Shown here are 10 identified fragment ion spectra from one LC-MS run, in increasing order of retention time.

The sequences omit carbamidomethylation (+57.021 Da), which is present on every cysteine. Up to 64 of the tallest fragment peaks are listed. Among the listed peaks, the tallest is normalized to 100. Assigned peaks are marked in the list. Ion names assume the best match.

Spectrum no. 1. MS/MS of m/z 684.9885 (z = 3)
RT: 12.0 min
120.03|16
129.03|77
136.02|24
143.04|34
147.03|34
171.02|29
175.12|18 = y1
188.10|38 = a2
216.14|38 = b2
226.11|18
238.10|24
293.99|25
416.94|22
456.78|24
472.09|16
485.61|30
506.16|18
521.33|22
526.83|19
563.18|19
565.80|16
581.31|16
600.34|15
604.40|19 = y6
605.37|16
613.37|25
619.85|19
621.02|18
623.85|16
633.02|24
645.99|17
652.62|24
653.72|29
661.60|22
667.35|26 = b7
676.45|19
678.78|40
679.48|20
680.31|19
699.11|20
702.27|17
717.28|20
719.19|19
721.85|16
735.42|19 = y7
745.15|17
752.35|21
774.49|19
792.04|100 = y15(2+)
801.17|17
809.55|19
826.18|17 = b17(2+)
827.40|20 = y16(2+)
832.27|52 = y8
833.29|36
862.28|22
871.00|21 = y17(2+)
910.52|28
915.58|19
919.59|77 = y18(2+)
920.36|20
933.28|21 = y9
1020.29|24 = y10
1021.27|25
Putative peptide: NTPSAPVQHTSTPMGSGNNR (prob. 0.99)
PTMs: none
Mass error: -0.3 ppm
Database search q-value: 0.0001
Stretches of unproven order: N1-T2, P6-V7, Q8-T10, G15-G17

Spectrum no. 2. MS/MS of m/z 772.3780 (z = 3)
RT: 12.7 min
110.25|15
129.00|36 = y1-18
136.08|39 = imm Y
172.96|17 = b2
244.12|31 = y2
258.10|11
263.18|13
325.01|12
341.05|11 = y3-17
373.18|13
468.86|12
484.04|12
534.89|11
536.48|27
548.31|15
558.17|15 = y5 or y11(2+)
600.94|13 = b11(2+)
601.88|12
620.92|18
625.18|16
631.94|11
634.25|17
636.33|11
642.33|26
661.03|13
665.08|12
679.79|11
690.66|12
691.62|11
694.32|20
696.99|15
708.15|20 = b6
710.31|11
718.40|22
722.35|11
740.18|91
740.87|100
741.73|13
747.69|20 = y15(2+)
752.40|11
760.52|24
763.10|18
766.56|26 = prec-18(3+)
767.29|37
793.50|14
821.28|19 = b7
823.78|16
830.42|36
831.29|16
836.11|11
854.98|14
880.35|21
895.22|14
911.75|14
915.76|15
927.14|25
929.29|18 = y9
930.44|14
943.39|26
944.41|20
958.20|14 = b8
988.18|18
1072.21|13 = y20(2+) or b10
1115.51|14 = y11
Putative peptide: ATYKEDIHGGQGETGNVVTNPK (prob. 0.90)
PTMs: none
Mass error: -2.9 ppm
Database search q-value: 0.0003
Stretches of unproven order: A1-T2, Y3-D6, G9-Q11, G12-E13, T14-N20, P21-K22

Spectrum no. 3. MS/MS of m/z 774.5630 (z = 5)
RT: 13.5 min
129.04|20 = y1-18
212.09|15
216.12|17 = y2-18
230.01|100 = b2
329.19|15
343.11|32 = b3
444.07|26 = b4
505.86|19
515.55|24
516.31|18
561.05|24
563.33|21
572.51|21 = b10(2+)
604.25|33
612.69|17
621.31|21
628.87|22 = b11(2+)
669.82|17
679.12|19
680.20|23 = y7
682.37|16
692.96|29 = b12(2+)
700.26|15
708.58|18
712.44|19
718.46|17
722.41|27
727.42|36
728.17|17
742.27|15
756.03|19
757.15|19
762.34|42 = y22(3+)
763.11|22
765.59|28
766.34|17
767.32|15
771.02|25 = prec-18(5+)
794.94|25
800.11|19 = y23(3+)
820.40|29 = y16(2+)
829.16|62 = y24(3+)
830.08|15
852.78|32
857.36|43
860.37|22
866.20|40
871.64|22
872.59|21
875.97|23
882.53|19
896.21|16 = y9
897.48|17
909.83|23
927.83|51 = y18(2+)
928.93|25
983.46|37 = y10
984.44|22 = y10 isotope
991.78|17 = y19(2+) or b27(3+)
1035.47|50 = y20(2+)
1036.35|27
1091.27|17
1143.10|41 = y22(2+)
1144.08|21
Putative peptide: DNLTPHQHSLLQSLSQSQSQSHSHAHSTDSSQSGSK (prob. 0.99)
PTMs: none
Mass error: +0.8 ppm
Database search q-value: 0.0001
Stretches of unproven order: D1-N2, P5-L10, S15-Q16, S17-Q18, S19-Q20, S21-H26, T28-D29, S30-K36

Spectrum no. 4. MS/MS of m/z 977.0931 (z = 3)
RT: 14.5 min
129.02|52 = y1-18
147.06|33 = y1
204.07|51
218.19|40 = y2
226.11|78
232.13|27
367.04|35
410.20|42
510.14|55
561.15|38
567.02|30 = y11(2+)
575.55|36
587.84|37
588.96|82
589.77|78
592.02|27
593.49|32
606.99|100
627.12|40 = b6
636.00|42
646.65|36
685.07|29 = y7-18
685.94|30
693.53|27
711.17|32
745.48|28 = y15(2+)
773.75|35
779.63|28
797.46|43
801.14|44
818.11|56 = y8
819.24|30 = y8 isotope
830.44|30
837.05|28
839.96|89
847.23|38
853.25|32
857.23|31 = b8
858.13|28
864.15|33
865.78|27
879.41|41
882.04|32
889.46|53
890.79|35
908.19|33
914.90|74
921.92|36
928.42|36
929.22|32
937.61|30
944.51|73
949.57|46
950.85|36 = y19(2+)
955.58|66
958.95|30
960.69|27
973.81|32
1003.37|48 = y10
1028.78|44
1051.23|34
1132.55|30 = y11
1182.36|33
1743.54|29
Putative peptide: QINAAEDDDGPQGEQATGEGQDSAQQAAK (prob. 0.90)
PTMs: none
Mass error: -1.0 ppm
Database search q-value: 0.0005
Stretches of unproven order: Q1-E6, D9-G10, P11-E14, Q15-G18, G20-Q21, D22-A27

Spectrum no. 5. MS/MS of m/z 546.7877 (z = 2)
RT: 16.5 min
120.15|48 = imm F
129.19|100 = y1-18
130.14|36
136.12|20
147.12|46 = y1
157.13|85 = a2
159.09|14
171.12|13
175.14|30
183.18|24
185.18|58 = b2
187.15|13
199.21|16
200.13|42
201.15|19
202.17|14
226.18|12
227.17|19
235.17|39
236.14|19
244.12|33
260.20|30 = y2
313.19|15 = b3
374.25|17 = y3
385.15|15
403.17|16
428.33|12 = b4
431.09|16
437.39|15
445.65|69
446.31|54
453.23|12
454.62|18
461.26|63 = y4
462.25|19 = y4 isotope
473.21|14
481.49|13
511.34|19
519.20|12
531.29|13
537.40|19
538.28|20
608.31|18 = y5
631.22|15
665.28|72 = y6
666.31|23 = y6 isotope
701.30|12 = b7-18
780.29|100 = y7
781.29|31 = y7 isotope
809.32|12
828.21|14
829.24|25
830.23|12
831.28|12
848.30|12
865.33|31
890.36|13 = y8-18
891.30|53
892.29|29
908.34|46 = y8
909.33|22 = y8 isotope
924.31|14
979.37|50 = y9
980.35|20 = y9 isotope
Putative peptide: LAQDGFSNIK (prob. 0.99)
PTMs: none
Mass error: -0.3 ppm
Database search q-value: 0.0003
Stretches of unproven order: none

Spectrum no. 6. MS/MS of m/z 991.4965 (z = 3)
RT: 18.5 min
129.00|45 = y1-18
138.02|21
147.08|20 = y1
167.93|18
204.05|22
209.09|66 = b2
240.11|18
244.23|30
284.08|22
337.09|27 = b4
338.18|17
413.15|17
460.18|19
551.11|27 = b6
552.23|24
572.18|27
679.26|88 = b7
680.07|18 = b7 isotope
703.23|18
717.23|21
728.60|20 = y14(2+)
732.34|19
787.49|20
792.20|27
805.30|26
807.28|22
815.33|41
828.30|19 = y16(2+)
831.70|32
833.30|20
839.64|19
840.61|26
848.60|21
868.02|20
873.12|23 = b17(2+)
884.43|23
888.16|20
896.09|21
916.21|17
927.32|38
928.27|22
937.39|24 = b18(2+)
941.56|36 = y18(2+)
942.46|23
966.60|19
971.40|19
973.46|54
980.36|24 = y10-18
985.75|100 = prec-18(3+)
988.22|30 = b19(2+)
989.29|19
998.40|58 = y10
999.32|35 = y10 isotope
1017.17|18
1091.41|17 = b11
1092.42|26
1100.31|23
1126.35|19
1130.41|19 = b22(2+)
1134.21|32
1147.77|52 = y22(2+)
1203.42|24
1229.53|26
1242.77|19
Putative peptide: HAGATLQPEGEPEAEKVETPSTGPAVIEK (prob. 0.90)
PTMs: none
Mass error: -3.3 ppm
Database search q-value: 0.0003
Stretches of unproven order: H1-A2, G3-A4, T5-L6, P8-E11, P12-E13, A14-E15, K16-V17, P20-T22, G23-E28

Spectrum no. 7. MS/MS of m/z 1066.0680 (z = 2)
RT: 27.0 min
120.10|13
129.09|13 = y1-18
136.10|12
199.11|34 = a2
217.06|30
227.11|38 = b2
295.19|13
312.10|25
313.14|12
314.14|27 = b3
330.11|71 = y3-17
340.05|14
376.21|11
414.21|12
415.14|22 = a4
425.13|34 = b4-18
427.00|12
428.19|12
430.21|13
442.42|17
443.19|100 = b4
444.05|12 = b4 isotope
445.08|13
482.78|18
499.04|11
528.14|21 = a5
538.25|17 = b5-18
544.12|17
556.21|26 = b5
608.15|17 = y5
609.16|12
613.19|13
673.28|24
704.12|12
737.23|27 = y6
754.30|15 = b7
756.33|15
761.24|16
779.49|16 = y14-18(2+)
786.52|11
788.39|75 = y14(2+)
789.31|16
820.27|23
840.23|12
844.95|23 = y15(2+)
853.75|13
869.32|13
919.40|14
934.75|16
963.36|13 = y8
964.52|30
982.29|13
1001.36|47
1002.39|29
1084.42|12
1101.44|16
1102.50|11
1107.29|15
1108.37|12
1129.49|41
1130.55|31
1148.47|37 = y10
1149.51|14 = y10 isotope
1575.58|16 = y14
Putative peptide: ILSELPTTQGQLLENM(ox)SLK (prob. 0.99)
PTMs: oxidation on M16
Mass error: -1.3 ppm
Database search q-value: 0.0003
Stretches of unproven order: P6-T7, T8-Q9, G10-Q11, N15-K19

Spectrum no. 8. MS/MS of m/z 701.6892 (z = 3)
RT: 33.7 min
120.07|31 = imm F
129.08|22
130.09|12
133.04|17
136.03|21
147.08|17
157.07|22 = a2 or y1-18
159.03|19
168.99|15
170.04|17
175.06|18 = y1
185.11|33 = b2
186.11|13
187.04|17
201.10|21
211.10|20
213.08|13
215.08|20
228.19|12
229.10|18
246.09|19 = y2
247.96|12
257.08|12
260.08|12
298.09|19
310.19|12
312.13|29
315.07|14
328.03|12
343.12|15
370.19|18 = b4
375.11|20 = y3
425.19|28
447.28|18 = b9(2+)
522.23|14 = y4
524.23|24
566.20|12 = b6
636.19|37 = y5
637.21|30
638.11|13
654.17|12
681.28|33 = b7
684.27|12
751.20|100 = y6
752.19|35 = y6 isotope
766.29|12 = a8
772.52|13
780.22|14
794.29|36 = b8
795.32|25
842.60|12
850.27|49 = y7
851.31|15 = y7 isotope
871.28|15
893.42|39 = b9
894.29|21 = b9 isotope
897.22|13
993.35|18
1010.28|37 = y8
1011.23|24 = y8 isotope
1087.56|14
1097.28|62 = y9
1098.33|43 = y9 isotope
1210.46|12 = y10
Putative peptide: IAGQPVDLVLSCVDNFEAR (prob. 0.99)
PTMs: only the fixed ones
Mass error: -0.4 ppm
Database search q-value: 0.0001
Stretches of unproven order: I1-A2, G3-Q4, P5-V6

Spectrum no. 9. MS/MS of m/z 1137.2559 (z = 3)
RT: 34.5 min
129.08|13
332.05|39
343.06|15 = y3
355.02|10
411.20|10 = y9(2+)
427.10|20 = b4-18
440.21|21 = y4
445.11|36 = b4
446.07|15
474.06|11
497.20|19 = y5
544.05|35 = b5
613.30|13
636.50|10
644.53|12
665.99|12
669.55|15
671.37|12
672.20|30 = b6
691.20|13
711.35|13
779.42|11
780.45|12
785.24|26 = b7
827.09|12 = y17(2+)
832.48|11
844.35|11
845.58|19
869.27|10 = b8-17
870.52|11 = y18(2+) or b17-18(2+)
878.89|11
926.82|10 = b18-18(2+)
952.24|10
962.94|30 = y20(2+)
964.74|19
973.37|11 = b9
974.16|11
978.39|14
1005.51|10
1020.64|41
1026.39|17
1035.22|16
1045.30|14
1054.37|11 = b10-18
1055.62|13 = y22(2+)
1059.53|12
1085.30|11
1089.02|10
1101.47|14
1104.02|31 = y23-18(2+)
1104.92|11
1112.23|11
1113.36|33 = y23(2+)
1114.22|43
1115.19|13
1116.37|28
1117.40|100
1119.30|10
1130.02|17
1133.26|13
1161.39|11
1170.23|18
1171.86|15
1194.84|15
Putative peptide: (ac)-ASEDVQITSVIDANGQSLPLHGNSLGGPLGPPVK (prob. 0.90)
PTMs: acetylation on the N-terminus
Mass error: -1.9 ppm
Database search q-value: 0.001
Stretches of unproven order: A1-D4, T8-S9, V10-I11, A13-N14, G15-S17, L18-L25, G26-L29, P32-K34

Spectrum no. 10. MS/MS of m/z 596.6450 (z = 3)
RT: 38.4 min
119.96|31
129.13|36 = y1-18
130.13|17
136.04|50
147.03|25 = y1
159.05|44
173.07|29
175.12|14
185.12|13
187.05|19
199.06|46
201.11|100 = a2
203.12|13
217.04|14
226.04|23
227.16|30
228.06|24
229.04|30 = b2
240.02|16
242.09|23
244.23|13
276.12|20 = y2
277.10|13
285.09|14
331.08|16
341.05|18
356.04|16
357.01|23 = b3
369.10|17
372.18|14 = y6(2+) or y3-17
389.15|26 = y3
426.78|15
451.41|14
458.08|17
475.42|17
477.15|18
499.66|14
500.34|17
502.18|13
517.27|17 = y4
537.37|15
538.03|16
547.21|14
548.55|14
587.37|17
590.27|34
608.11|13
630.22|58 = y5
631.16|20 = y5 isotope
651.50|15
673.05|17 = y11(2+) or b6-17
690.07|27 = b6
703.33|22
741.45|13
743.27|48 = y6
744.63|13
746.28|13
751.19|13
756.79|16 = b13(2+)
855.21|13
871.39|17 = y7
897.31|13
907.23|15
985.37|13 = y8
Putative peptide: DIQSDMLNQLLQLEK (prob. 0.99)
PTMs: none
Mass error: -0.2 ppm
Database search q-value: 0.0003
Stretches of unproven order: D1-I2, S4-M6

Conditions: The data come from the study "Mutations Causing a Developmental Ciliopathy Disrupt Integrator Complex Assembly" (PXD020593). Species listed for the study: Drosophila melanogaster and Homo sapiens. The study identifies INTS13 germline variants in families with an oral-facial-digital ciliopathy and tests how they affect Integrator complex assembly. These runs are affinity pull-downs from nuclear extracts of S2 cells expressing tagged wild-type INTS13, the two patient-derived INTS13 variants, or INTS15, compared with control pull-downs, to identify co-purifying Integrator subunits. Recorded for this sample: strain: S2. Peptides were produced with trypsin as the protease. Tandem mass spectra were obtained on Orbitrap Fusion. Fragment tolerance: 0.5 m/z.